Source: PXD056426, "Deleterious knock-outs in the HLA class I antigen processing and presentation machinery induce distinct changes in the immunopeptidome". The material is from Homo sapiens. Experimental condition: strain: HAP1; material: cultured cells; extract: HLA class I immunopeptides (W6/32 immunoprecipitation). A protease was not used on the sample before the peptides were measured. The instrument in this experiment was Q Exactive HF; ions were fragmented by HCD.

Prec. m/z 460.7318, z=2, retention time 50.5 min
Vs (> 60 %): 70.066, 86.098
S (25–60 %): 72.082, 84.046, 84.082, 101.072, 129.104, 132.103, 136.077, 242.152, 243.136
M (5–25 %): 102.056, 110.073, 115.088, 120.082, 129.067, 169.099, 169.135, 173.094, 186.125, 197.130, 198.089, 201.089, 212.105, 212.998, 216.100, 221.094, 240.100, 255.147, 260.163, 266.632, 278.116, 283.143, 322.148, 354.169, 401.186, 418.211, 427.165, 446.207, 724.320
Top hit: YGGPASQQL - 99%
Modifications: none | Formula: C40H61N11O14 | Precursor error: +9.9 ppm | Intensity explained: 64% | Residues whose order the peaks leave open: Y1-G2, P4-A5, S6-Q7
Assignments: y1+ 132.103, y2+ 260.163, b2+ 221.094, b3+ 278.116, b5+ 446.207, y2-H2O+ 242.152, y2-NH3+ 243.136, a5+ 418.211, internal PA 169.099, internal SQ-H2O 198.089, internal GGP 212.105, internal SQ 216.100, internal GGPA 283.143, Imm-P 70.066, Imm-Q-NH3 84.046, Imm-L/I 86.098, Imm-Q 101.072, Imm-Y 136.077